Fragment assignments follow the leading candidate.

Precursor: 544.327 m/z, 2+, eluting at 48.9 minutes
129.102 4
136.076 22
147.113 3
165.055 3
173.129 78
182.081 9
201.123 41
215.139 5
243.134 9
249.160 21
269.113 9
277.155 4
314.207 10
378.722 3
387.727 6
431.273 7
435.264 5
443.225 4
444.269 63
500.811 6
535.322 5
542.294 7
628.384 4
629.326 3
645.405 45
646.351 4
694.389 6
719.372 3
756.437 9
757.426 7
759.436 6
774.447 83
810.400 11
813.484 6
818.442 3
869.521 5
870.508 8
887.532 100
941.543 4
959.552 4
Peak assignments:
m/z 147.113: y1 +K
m/z 431.273: y3 +RQ
m/z 645.405: y5 +TL
m/z 774.447: y6 +E
m/z 387.727: y6++
m/z 887.532: y7 +I
m/z 444.269: y7++
m/z 500.811: y8++ +I
m/z 201.123: b2 +SI
m/z 314.207: b3 +I
m/z 813.484: b7
m/z 941.543: b8 +Q
m/z 129.102: y1-H2O
m/z 628.384: y5-NH3
m/z 756.437: y6-H2O
m/z 757.426: y6-NH3
m/z 378.722: y6-H2O++
m/z 869.521: y7-H2O
m/z 870.508: y7-NH3
m/z 435.264: y7-H2O++
m/z 173.129: a2
m/z 535.322: prec-H2O++
m/z 215.139: internal TL
m/z 243.134: internal IE
Suggested sequence: SIIETLRQK (99%)
Modifications: none
Formula: C47H86N14O15
Monoisotopic mass: 1086.6397 Da
Matched intensity: 81%
Bonds covered: 7 of 8
From protein: Heat shock protein HSP 90-alpha (HSP90AA1, P07900)
Location: 641-649
Observed mass: 1086.639 Da

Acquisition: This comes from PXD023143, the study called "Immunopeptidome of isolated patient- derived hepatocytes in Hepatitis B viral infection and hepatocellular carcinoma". The specimen is from Homo sapiens. Conditions of this sample: extract: HLA-I bound peptides (immunoprecipitation). The peptides under study were measured in the absence of a protease digestion step. Tandem mass spectra were obtained on Orbitrap Fusion Lumos by means of HCD fragmentation.